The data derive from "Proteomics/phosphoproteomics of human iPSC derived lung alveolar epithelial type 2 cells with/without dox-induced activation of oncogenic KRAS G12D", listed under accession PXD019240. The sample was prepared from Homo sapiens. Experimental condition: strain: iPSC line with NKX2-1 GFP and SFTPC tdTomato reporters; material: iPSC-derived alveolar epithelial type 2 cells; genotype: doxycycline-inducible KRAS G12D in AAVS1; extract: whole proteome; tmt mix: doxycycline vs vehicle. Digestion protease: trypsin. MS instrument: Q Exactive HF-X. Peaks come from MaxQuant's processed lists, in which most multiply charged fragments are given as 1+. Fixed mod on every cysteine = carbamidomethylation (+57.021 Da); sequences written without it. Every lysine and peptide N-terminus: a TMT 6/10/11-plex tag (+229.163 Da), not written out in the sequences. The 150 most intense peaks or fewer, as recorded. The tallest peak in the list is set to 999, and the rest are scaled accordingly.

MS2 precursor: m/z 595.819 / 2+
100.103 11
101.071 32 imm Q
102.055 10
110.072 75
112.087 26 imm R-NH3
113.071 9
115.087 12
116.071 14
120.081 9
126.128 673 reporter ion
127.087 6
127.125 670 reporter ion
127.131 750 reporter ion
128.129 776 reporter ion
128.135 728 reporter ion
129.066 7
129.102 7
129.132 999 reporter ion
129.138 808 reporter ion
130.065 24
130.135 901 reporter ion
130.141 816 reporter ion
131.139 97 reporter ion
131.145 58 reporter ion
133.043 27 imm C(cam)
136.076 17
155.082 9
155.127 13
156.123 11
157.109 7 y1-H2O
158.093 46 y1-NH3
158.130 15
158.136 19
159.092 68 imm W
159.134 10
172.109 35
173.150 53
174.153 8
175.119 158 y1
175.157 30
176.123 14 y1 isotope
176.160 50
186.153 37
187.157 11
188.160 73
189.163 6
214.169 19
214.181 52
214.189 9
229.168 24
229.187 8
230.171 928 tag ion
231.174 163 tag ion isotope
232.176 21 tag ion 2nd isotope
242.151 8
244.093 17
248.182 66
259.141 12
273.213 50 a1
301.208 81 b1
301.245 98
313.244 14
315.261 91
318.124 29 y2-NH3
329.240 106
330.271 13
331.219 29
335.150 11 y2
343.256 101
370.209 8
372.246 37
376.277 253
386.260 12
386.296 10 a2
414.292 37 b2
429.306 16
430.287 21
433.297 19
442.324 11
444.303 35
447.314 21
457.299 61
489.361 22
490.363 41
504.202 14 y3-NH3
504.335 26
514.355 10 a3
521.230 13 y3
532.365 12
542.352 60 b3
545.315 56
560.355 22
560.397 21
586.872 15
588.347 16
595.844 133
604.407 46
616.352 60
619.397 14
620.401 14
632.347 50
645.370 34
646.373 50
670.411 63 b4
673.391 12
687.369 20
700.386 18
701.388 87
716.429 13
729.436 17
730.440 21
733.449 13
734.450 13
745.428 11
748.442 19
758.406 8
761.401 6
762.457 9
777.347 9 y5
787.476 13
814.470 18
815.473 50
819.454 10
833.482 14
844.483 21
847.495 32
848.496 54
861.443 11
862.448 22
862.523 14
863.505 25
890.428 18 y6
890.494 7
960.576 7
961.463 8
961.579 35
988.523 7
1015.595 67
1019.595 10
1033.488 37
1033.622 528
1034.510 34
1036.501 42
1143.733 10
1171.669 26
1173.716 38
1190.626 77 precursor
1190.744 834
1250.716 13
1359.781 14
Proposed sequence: ALQQWCR
Est. probability: 85%
Alternative assignments: n/a
PTMs: only the fixed ones; Elemental formula: C49[13C]4H84N15[15N]O13S; Share of listed intensity explained: 67%; Cleavages seen: 6 of 6; Source protein: MICAL-like protein 2 (MICALL2, Q8IY33); Protein's organism: Homo sapiens; Precursor neutral mass: 1189.623 Da; Order not fixed by the main ion series: none